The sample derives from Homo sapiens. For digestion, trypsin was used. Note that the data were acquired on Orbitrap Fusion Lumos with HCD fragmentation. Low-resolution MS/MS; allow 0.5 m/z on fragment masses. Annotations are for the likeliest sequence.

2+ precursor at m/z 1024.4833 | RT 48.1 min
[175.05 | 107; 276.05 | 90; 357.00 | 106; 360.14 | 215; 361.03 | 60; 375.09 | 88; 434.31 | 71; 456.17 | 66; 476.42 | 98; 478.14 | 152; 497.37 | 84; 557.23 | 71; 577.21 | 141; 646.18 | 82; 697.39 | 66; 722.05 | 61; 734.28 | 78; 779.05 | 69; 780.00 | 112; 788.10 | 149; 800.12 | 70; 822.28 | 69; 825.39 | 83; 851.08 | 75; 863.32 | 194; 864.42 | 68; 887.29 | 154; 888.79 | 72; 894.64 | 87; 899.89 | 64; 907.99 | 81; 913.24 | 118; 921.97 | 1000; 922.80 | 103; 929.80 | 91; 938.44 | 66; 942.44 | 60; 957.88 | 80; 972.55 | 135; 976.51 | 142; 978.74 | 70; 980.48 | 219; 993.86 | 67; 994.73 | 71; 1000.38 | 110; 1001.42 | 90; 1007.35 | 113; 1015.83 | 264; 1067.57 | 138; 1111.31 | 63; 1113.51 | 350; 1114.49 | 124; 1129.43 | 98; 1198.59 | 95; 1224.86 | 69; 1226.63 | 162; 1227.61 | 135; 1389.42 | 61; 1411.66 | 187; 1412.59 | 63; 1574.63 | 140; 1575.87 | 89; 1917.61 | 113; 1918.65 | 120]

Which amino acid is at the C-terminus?
Arginine, i.e. R.

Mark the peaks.
y1 = 175.05, y4 = 476.42, y6 = 734.28, y7 = 863.32, y8 = 976.51, y9 = 1113.51, y9^2 = 557.23, y10 = 1226.63, y12 = 1411.66, y13 = 1574.63, y13^2 = 788.10, b4 = 375.09, b8 = 822.28, y12-H2O^2 = 697.39, y13-H2O^2 = 779.05, y17-H2O^2 = 957.88, b4-H2O = 357.00, b5-H2O = 456.17, y7 M+1 = 864.42, y9 M+1 = 1114.49, y10 M+1 = 1227.61, y12 M+1 = 1412.59

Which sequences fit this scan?
DDGSVYGQIHIEEESTIR
P(correct): 99%

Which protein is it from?
Synemin (SYNM, O15061), residues 845 to 862.